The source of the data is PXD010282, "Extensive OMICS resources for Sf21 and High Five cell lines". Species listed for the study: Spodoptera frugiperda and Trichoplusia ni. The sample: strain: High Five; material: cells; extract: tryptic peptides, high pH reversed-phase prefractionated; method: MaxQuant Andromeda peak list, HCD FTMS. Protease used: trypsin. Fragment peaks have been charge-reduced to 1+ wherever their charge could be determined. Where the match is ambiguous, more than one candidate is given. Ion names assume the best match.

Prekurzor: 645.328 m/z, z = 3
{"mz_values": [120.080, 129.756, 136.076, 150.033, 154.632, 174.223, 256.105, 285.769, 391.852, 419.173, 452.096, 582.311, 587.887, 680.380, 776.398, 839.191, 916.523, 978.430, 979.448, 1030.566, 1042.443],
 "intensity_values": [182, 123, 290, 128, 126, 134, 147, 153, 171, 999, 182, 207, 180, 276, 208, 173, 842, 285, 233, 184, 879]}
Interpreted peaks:
582.31 → y4
1042.44 → y8
680.38 → b7
776.40 → y6-CH4SO
120.08 → Imm-F
Candidate: APVVANQLVSDEELM[+15.9949]FR
Chance of being right: 60%